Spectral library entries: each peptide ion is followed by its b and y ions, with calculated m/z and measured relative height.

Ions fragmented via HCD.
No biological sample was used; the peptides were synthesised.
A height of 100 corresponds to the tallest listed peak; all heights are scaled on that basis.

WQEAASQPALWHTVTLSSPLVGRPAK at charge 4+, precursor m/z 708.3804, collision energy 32
147.113[4] (y1);314.200[7] (y6++);315.145[48] (b2);
315.203[7] (y3);370.742[3] (y7++);419.269[95] (y8++);
444.188[19] (b3);462.785[13] (y9++);471.304[3] (y4);
506.301[6] (y10++);515.225[8] (b4);521.639[2] (y15+++);
528.325[66] (y5);562.843[2] (y11++);586.262[7] (b5);
613.367[6] (y12++);627.394[81] (y6);662.901[3] (y13++);
673.294[4] (b6);677.390[17] (y19+++);713.425[7] (y14++);
740.478[38] (y7);749.087[2] (y21+++);772.766[2] (y22+++);
781.954[20] (y15++);796.445[3] (y23+++);801.353[8] (b7);
803.394[2] (b14++);837.531[85] (y8);853.918[2] (b15++);
874.994[15] (y16++);924.562[22] (y9);931.536[9] (y17++);
967.055[7] (y18++);969.442[1] (b9);1011.595[30] (y10);
1015.581[100] (y19++);1079.610[3] (y20++);1123.126[10] (y21++);
1124.679[11] (y11);1158.645[9] (y22++);1194.163[3] (y23++);
1225.726[15] (y12);1324.795[7] (y13);1425.842[9] (y14);
1562.901[5] (y15)

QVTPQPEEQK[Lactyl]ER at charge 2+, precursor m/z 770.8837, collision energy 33
175.119[10] (y1);228.134[16] (b2);304.162[6] (y2);
329.182[15] (b3);426.235[1] (b4);494.241[12] (y7++);
504.278[2] (y3);554.293[2] (b5);558.270[1] (y8++);
606.796[10] (y9++);632.336[5] (y4);657.320[6] (y10++);
761.379[7] (y5);890.421[4] (y6);987.474[100] (y7);
1115.533[7] (y8);1212.585[81] (y9);1313.633[23] (y10);
1412.702[1] (y11)

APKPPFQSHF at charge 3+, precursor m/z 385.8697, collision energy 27
166.086[15] (y1);169.097[4] (b2);246.152[5] (b5++);
297.192[4] (b3);303.145[14] (y2);381.682[6] (y6++);
390.177[13] (y3);394.245[9] (b4);430.208[100] (y7++);
491.298[4] (b5);494.256[31] (y8++);518.236[14] (y4);
542.782[12] (y9++);665.304[8] (y5);762.357[20] (y6);
859.410[85] (y7)

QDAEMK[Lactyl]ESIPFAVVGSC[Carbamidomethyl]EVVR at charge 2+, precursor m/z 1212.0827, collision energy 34
175.119[100] (y1);244.093[30] (b2);315.130[21] (b3);
444.173[24] (b4);575.213[27] (b5);775.329[23] (b6)

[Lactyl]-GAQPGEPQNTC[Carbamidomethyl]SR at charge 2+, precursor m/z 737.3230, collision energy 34
175.119[64] (y1);426.198[19] (b4);483.220[100] (b5);
837.374[19] (b8);951.417[27] (b9)